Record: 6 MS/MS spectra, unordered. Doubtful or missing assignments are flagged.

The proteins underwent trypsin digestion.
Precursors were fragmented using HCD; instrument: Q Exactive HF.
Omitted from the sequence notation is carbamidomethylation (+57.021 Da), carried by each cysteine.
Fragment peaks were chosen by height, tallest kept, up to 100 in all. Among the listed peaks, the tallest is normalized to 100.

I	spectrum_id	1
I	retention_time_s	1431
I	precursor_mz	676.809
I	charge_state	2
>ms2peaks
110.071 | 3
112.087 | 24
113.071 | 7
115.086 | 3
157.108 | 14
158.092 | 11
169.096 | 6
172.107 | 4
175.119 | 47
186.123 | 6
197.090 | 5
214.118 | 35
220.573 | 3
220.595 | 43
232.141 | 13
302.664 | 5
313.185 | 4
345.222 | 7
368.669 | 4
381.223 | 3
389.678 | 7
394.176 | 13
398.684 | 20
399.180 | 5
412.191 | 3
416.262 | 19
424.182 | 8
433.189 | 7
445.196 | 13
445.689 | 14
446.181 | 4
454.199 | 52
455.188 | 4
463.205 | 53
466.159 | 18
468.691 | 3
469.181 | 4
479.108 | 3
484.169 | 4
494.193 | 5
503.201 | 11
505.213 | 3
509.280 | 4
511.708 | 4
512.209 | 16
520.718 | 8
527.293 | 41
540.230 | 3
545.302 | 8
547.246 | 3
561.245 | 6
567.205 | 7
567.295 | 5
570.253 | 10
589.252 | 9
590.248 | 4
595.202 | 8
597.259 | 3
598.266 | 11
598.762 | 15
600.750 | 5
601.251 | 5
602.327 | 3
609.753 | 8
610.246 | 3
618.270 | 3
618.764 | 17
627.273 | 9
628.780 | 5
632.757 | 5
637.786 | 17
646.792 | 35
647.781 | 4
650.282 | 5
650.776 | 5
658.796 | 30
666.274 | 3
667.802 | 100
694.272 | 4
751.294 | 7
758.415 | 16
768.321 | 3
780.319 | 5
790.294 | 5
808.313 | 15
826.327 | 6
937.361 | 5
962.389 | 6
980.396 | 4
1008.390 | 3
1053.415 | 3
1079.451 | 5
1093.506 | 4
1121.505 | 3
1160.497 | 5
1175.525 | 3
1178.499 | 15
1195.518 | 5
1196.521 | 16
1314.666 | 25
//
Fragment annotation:
| m/z | ion |
|---|---|
| 112.087 | Imm-R-NH3 |
| 157.108 | y1-H2O |
| 158.092 | y1-NH3 |
| 175.119 | y1 |
| 186.123 | a2 |
| 197.090 | b2-NH3 |
| 214.118 | b2 |
| 232.141 | y2 |
| 313.185 | b3 |
| 345.222 | y3 |
| 416.262 | y4 |
| 466.159 | b4 |
| 511.708 | y10-H2O++ |
| 512.209 | y10-NH3++ |
| 520.718 | y10++ |
| 527.293 | y5-H2O |
| 545.302 | y5 |
| 561.245 | y11-H2O++ |
| 567.205 | a5 |
| 570.253 | y11++ |
| 595.202 | b5 |
| 602.327 | y6 |
| 618.270 | y12-H2O++ |
| 618.764 | y12-NH3++ |
| 627.273 | y12++ |
| 666.274 | a6 |
| 667.802 | precursor-H2O++ |
| 694.272 | b6 |
| 751.294 | b7 |
| 758.415 | y8 |
| 780.319 | a8 |
| 790.294 | b8-H2O |
| 808.313 | b8 |
| 937.361 | b9 |
| 980.396 | a10 |
| 1008.390 | b10 |
| 1160.497 | b12-H2O |
| 1178.499 | b12 |
Possible sequences:
  VNVDEVGGEALGR with a calcium ion in place of two protons (+37.947 Da); the site is not settled (good, 90%)

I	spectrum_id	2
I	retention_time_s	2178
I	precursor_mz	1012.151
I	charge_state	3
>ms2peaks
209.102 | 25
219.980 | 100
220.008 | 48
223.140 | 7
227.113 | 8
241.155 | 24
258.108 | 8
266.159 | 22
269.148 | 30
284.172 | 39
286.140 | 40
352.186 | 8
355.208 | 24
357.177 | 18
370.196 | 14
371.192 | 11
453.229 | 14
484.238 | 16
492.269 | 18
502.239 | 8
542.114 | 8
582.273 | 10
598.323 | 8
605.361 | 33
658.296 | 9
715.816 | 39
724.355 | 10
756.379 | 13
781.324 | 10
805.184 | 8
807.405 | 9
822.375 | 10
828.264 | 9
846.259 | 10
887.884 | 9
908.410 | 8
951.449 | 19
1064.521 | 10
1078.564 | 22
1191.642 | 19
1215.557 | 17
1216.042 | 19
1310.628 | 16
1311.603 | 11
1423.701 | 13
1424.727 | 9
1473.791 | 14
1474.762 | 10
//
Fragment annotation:
| m/z | ion |
|---|---|
| 258.108 | ADA internal |
| 266.159 | y2-H2O |
| 284.172 | y2 |
| 286.140 | b3 |
| 352.186 | y6-NH3++ |
| 355.208 | y3 |
| 357.177 | b4 |
| 371.192 | ADAL internal |
| 492.269 | y4 |
| 605.361 | y5 |
| 658.296 | b13++ |
| 715.816 | b14++ |
| 756.379 | b8 |
| 781.324 | b15++ |
| 807.405 | y7 |
| 1078.564 | y10 |
| 1191.642 | y11 |
| 1215.557 | b24++ |
| 1473.791 | y14 |
Possible sequences:
  VADALTNAVAHVDDMPNALSALSDLHAHK + a calcium ion in place of two protons (+37.947 Da) (site open) (tentative, 40%)

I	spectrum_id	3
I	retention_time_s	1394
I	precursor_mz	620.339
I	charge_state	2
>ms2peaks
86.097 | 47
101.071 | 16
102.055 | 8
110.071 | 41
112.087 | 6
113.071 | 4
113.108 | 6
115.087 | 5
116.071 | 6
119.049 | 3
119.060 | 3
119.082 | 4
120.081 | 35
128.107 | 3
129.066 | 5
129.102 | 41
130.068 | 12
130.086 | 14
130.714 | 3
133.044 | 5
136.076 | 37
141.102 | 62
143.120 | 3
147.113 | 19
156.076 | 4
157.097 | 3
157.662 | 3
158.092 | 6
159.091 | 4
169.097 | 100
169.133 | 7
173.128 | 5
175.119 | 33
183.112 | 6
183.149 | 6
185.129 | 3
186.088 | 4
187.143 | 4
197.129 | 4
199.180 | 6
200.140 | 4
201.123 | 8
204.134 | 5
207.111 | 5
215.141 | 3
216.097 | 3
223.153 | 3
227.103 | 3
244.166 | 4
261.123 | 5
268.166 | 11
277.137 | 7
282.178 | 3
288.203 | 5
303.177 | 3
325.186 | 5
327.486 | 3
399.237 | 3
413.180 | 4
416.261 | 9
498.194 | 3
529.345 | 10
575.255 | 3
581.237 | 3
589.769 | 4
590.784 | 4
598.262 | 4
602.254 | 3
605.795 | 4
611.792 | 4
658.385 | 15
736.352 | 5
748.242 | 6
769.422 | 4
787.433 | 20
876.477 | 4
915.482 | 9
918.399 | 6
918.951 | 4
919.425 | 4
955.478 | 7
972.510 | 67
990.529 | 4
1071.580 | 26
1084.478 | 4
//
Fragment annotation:
| m/z | ion |
|---|---|
| 86.097 | Imm-L/I |
| 101.071 | Imm-Q |
| 102.055 | Imm-E |
| 112.087 | Imm-R-NH3 |
| 129.102 | VG-CO internal |
| 141.102 | a2 |
| 157.097 | VG internal |
| 158.092 | y1-NH3 |
| 169.097 | b2 |
| 175.119 | y1 |
| 186.088 | GQ internal |
| 268.166 | b3 |
| 288.203 | y2 |
| 325.186 | b4 |
| 399.237 | y3-NH3 |
| 416.261 | y3 |
| 529.345 | y4 |
| 658.385 | y5 |
| 769.422 | y6-H2O |
| 787.433 | y6 |
| 915.482 | y7 |
| 955.478 | y8-NH3 |
| 972.510 | y8 |
| 1071.580 | y9 |
Possible sequences:
  [Delta:H(2)C(2)]-AAVGQEEIQLR (good, 85%)

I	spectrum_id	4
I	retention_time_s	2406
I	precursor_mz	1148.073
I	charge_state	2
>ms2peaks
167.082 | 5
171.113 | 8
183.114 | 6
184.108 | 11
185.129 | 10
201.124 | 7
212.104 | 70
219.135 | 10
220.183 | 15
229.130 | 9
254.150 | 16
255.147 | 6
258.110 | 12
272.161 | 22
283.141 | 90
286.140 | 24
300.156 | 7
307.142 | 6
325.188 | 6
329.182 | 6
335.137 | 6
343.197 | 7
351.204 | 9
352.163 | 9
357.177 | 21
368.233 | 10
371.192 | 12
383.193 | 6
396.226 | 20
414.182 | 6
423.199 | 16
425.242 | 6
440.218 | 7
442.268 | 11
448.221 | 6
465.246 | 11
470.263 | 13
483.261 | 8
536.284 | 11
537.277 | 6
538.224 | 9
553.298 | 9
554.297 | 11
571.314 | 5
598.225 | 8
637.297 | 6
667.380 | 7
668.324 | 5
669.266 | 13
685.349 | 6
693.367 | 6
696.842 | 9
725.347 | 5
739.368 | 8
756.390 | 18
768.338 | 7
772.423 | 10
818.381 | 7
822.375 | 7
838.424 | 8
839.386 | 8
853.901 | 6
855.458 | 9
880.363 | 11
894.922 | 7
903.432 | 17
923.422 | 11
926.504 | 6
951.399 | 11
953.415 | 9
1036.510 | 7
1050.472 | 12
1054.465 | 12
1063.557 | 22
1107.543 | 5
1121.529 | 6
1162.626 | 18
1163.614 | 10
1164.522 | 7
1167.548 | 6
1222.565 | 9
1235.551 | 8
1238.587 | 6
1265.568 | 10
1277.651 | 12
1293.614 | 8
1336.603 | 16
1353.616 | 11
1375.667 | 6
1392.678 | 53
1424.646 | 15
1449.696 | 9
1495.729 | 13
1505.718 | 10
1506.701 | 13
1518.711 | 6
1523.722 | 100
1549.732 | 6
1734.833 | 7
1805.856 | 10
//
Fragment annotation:
| m/z | ion |
|---|---|
| 171.113 | b2 |
| 201.124 | y2-H2O |
| 219.135 | y2 |
| 258.110 | ADA internal |
| 272.161 | y3-H2O |
| 283.141 | PNA internal |
| 286.140 | b3 |
| 300.156 | DAL internal |
| 329.182 | a4 |
| 343.197 | ALSA internal |
| 352.163 | HVD internal |
| 357.177 | b4 |
| 371.192 | ADAL internal |
| 396.226 | PNAL internal |
| 414.182 | MPNA internal |
| 423.199 | AHVD internal |
| 442.268 | a5 |
| 470.263 | b5 |
| 483.261 | PNALS internal |
| 553.298 | b6-H2O |
| 554.297 | PNALSA internal |
| 571.314 | b6 |
| 668.324 | b7-NH3 |
| 685.349 | b7 |
| 696.842 | b14++ |
| 739.368 | b8-NH3 |
| 756.390 | b8 |
| 772.423 | y8 |
| 838.424 | b9-NH3 |
| 855.458 | b9 |
| 894.922 | b18-NH3++ |
| 903.432 | b18++ |
| 926.504 | b10 |
| 1063.557 | b11 |
| 1162.626 | b12 |
| 1277.651 | b13 |
| 1375.667 | b14-NH3 |
| 1392.678 | b14 |
| 1495.729 | a15 |
| 1505.718 | b15-H2O |
| 1506.701 | b15-NH3 |
| 1523.722 | b15 |
| 1734.833 | b17 |
| 1805.856 | b18 |
Possible sequences:
  VADALTNAVAHVDDMPNALSALS (firm, 99%)

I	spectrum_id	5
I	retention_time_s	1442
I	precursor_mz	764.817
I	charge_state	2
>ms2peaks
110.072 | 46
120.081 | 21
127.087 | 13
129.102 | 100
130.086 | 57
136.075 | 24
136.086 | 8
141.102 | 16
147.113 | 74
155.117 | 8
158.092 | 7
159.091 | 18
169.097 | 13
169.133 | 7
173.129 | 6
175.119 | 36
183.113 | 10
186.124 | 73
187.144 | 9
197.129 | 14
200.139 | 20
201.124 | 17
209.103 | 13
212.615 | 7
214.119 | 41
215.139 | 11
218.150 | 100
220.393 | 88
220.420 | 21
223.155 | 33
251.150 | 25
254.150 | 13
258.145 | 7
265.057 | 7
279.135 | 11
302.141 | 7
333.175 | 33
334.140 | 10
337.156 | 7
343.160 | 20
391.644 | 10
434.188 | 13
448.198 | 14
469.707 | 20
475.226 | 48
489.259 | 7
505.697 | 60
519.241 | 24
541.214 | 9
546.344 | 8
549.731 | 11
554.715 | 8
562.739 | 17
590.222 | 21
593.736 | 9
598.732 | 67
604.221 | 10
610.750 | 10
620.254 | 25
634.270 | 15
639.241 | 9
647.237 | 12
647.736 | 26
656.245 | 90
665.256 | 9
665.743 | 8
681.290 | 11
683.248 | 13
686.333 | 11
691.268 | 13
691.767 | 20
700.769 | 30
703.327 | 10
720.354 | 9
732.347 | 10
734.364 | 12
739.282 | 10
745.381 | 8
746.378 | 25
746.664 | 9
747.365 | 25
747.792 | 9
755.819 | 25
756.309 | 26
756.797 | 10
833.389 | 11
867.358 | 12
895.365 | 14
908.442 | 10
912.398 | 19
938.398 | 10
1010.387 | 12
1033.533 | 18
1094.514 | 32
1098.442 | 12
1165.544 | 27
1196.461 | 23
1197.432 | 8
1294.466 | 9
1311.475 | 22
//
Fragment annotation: no ion series assigned
Possible sequences: no reliable match

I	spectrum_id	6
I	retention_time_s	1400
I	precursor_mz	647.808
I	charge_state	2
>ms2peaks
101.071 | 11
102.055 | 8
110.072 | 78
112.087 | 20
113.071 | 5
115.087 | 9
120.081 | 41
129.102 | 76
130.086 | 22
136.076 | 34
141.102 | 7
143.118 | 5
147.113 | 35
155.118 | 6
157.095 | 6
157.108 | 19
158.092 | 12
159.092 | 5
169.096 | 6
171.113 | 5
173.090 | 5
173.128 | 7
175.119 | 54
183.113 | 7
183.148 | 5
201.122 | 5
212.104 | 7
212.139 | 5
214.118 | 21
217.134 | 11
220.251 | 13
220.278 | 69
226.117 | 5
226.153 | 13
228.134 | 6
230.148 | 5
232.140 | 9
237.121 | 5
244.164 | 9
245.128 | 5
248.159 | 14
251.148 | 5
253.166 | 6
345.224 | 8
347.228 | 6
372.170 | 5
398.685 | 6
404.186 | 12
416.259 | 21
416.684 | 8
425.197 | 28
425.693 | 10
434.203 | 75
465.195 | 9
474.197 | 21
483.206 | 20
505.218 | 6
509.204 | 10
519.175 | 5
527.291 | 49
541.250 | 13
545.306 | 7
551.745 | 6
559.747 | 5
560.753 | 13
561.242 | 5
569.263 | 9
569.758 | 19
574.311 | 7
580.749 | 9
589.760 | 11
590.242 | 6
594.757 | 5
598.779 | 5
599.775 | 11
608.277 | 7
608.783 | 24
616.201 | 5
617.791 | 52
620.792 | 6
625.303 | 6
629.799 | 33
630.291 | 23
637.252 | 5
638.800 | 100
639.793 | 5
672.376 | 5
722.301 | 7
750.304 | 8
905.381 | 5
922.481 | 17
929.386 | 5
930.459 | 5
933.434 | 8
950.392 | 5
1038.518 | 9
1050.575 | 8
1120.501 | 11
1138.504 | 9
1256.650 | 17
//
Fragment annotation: no ion series assigned
Possible sequences: no confident match